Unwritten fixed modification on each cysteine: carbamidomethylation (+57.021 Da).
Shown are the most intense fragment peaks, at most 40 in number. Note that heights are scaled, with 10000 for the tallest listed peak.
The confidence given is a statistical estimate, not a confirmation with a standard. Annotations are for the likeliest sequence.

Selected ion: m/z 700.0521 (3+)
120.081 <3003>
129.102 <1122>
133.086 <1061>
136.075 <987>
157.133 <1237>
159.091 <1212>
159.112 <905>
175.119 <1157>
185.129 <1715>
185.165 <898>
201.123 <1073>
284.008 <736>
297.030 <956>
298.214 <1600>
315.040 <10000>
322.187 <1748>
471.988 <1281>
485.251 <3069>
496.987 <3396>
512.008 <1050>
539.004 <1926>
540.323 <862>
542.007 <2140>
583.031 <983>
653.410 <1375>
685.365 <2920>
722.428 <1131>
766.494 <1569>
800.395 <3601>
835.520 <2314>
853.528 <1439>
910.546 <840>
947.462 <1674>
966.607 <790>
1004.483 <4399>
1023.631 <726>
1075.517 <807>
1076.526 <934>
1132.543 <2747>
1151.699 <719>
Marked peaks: 120.081 [imm(F)]; 136.075 [imm(Y)]; 157.133 [a2]; 175.119 [y1]; 185.129 [b2]; 201.123 [internal LS]; 322.187 [y2]; 485.251 [y3]; 540.323 [b5]; 653.410 [b6]; 685.365 [y5]; 766.494 [b7]; 800.395 [y6]; 835.520 [b8-H2O]; 853.528 [b8]; 947.462 [y7]; 966.607 [b9]; 1004.483 [y8]; 1023.631 [b10]; 1075.517 [y9]; 1076.526 [y9 13C]; 1132.543 [y10]; 1151.699 [b12]
Peptide: ALRAQILSLGAGFDSLYFR
Reliability: secure, 99%
Runners-up: nothing close
Modifications: none; Formula: C97H152N26O26; Theoretical neutral mass: 2097.1371 Da; Mass error: -1.3 ppm; Share of listed intensity explained: 57%; Source protein: tRNA wybutosine-synthesizing protein 4 (LCMT2, O60294); Protein positions: 80-98; Taxon: Homo sapiens; Stretches of unproven order: A1-L2, R3-Q5, S15-L16

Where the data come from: This one is from Homo sapiens. Fragmentation by HCD.